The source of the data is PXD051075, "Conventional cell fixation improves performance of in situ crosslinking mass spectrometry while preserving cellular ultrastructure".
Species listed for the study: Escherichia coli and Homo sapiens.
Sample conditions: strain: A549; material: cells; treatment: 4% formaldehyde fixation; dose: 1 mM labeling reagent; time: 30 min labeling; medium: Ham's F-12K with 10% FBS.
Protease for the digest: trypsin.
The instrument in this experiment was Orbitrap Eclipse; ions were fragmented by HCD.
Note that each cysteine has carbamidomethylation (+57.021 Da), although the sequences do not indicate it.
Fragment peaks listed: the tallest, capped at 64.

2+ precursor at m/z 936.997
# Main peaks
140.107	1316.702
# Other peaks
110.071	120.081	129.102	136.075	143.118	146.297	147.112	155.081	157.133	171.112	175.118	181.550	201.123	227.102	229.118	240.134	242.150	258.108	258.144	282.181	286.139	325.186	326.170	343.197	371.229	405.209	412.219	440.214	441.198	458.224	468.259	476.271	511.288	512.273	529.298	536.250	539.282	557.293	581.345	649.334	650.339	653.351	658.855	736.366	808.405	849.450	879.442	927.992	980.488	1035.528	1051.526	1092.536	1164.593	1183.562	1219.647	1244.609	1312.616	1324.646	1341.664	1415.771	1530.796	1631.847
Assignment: K(prop)GTDVPK(prop)WISIMTER, 85%
Modifications: propionylation on K1 and propionylation on K7
Formula: C84H137N21O25S
Monoisotopic mass: 1871.9815 Da
Intensity explained: 64%
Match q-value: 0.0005
Measured neutral mass: 1871.979 Da
Order not fixed by the main ion series: K1-G2, T13-E14
Peak labels:
- 175.118: y1
- 405.209: y3
- 536.250: y4
- 649.334: y5
- 736.366: y6
- 849.450: y7
- 1035.528: y8
- 1219.647: y9
- 1316.702: y10
- 658.855: y10++
- 1415.771: y11
- 1530.796: y12
- 1631.847: y13
- 242.150: b2
- 343.197: b3
- 458.224: b4
- 557.293: b5
- 650.339: y10-NH3++
- 325.186: b3-H2O
- 326.170: b3-NH3
- 440.214: b4-H2O
- 441.198: b4-NH3
- 539.282: b5-H2O
- 157.133: a1
- 529.298: a5
- 927.992: precursor-H2O++
- 201.123: int. IS
- 282.181: int. PK(prop)
- 468.259: int. PK(prop)W
- 581.345: int. PK(prop)WI